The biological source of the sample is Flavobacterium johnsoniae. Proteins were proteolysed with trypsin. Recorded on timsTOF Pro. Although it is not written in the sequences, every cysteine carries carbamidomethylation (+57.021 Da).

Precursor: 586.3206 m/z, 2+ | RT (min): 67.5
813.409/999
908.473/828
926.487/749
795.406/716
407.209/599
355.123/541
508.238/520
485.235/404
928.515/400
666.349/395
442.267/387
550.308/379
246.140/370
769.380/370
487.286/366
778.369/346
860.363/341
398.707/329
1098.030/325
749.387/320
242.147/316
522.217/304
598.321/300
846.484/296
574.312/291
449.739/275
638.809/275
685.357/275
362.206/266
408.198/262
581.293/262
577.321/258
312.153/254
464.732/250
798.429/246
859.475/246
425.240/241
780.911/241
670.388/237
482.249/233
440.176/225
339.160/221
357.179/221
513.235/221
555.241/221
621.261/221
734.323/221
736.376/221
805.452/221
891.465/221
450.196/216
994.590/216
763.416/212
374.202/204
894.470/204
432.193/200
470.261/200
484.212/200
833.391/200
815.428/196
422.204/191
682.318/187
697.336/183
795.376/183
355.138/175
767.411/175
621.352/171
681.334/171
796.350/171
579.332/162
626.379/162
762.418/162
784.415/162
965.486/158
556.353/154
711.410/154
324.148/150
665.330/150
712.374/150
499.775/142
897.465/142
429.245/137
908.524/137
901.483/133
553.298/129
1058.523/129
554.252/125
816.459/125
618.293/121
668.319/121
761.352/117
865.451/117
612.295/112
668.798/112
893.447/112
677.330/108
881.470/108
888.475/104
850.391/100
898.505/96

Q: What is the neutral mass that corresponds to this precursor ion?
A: 1170.627 Da, where the mass equals 2 times (m/z − 1.00728).

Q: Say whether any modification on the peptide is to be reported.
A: No.

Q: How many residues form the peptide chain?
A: The peptide has 10 residues.

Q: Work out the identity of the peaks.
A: 242.147: b2, 246.140: y2, 339.160: b3-H2O, 357.179: b3, 442.267: y4-H2O, 485.235: b4, 574.312: y5, 577.321: precursor-H2O++, 581.293: b5-NH3, 598.321: b5, 670.388: y6-NH3, 712.374: b6, 795.406: b7-H2O, 798.429: y7-NH3, 813.409: b7, 908.473: b8-H2O, 926.487: b8

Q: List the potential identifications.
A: LQDQLNTLLN, 0.99

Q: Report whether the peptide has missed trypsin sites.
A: It has none.